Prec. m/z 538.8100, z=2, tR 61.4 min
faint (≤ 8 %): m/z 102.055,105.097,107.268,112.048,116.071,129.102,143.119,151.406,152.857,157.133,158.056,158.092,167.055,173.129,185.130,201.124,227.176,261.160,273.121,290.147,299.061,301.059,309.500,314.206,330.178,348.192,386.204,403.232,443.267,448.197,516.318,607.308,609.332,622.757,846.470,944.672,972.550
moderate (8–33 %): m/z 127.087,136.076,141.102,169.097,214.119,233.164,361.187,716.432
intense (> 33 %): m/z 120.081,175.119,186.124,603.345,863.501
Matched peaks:
* 175.119 = y(1) +R
* 290.147 = y(2) +D
* 403.232 = y(3) +L
* 516.318 = y(4) +L
* 603.345 = y(5) +S
* 716.432 = y(6) +L
* 863.501 = y(7) +F
* 214.119 = b(2) +NV
* 361.187 = b(3) +F
* 158.092 = y(1)-NH3
* 273.121 = y(2)-NH3
* 386.204 = y(3)-NH3
* 846.470 = y(7)-NH3
* 186.124 = a(2)
* 173.129 = int(LS-CO)
* 201.124 = int(LS)
* 227.176 = int(LL)
* 233.164 = int(FL-CO)
* 261.160 = int(FL)
* 314.206 = int(LSL)
* 348.192 = int(FLS)
* 120.081 = immonium F
Rank 1: NVFLSLLDR, 0.99
Molecular formula: C49H81N13O14; Intensity explained: 78%; Precursor neutral mass: 1075.605 Da; Residues whose order the peaks leave open: N1-V2

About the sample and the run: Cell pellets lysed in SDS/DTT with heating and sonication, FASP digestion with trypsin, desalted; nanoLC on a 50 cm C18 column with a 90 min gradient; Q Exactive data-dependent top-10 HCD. Recorded for this sample: organism: Treponema pedis; material: cell pellet. Protein digestion was performed with trypsin. Instrument = Q Exactive.